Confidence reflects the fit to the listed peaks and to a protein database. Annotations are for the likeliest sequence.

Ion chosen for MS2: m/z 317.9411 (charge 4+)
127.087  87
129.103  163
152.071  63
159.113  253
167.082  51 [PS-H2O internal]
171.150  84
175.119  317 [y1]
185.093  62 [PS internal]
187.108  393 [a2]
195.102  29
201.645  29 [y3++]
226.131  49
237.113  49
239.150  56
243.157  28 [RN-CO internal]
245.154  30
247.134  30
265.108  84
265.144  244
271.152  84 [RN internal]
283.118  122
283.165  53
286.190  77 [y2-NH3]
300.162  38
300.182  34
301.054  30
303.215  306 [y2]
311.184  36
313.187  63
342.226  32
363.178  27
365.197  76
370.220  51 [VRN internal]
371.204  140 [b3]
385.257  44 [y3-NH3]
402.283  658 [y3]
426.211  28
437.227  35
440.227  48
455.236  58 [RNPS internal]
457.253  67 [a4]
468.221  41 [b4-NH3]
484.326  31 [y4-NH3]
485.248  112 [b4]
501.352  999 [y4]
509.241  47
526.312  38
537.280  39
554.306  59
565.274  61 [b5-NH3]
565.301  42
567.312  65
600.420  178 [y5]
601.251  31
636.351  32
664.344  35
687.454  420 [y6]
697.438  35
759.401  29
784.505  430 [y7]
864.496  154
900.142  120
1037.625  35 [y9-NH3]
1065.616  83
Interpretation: DVRNPSVVVKR - firm
Modifications: none | Calculated monoisotopic mass: 1267.7361 Da | Organism: Homo sapiens | Observed mass: 1267.735 Da | Residues whose order the peaks leave open: D1-R3

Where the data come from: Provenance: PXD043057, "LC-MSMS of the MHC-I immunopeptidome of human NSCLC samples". Sample species: Homo sapiens. The sample: material: lung tumor tissue; clinical group: non-small cell lung carcinoma; extract: MHC class I immunoprecipitation (W6/32), eluted peptides. Protease treatment was omitted before the peptides were measured. Measured on orbitrap.